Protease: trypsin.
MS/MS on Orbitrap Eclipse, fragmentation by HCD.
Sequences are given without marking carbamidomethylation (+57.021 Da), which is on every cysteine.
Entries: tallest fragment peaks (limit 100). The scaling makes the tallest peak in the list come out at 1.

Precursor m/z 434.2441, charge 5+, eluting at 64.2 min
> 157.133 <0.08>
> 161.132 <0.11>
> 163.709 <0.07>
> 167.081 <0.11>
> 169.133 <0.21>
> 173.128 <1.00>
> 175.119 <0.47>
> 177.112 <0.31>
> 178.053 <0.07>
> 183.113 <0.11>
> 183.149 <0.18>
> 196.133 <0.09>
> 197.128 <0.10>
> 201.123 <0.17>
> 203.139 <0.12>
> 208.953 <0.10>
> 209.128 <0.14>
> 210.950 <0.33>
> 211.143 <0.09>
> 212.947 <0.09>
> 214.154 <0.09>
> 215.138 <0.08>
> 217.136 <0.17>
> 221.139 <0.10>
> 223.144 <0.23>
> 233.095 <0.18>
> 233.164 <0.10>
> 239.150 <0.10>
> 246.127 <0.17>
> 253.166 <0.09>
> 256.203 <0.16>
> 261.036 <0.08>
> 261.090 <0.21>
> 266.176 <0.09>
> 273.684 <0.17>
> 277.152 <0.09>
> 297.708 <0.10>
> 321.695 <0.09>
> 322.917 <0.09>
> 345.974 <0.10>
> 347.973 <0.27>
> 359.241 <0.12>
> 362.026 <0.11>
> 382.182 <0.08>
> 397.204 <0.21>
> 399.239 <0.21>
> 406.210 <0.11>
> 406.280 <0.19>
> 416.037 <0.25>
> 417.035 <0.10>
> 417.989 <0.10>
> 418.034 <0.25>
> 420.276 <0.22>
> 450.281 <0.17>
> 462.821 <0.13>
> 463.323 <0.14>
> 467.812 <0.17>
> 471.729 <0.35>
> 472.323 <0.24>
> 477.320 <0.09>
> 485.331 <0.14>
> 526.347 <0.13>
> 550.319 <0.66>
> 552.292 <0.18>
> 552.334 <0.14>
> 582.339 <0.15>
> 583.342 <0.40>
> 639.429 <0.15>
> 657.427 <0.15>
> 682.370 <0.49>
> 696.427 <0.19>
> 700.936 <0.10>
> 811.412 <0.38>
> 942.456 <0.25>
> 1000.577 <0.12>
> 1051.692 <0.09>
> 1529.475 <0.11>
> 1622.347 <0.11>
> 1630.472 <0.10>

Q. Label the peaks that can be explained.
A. 175.12 -> y1, 450.28 -> y3, 682.37 -> y5, 811.41 -> y6, 406.21 -> y6++, 942.46 -> y7, 471.73 -> y7++, 526.35 -> b4, 639.43 -> b5, 420.28 -> b7++, 397.20 -> y6-H2O++, 253.17 -> b2-NH3, 467.81 -> b8-H2O++

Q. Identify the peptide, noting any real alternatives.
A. LRQKISLLCLMEMTFKR
ID confidence: 0.99

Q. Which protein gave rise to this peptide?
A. 26S proteasome non-ATPase regulatory subunit 13 (Rpn9, Q7KMP8), residues 273 to 289.

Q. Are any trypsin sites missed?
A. 3, namely after R2, K4 and K16.